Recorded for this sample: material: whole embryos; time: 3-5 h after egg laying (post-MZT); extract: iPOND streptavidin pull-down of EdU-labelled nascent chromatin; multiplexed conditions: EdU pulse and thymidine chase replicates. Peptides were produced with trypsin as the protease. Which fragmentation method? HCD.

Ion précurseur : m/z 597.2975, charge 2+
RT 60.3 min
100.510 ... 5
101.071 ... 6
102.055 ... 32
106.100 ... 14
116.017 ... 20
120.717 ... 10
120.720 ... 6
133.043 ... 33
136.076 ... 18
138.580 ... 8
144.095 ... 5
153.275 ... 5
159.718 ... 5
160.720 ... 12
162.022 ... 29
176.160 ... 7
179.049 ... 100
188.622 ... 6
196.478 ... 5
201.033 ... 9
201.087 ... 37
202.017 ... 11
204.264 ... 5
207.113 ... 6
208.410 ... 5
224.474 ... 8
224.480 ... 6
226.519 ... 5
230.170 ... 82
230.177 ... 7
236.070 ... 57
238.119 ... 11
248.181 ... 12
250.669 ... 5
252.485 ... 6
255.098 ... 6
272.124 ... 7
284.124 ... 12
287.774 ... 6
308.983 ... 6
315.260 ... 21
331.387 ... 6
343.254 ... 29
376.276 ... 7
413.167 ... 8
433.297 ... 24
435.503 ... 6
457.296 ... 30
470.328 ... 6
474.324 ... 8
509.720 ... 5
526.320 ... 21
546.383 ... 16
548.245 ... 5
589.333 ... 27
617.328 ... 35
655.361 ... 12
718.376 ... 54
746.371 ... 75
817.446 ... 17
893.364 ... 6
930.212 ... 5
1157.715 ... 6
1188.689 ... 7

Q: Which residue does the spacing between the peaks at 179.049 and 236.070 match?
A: The difference is 57.021, which corresponds to glycine (G), residue mass 57.021.

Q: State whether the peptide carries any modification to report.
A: Yes. Present: a TMT 6/10/11-plex tag on the N-terminus, carbamidomethylation on C3 and carbamidomethylation on C8.

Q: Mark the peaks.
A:
* 179.049 = y(1)+ +C[+57.0215]
* 236.070 = y(2)+ +G
* 343.254 = b(1)+ +[+229.1629]-I
* 457.296 = b(2)+ +N
* 617.328 = b(3)+ +C[+57.0215]
* 746.371 = b(4)+ +E
* 315.260 = a(1)+
* 589.333 = a(3)+
* 718.376 = a(4)+
* 102.055 = imm(E)
* 133.043 = imm(C(cam))
* 230.170 = intact tag

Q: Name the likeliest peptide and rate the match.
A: [+229.1629]-INC[+57.0215]EVIGC[+57.0215] (99%)

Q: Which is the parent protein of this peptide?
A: Peroxiredoxin 2 (Prx2, Q9V3P0), residues 64 to 71 (shared; other genes: 1).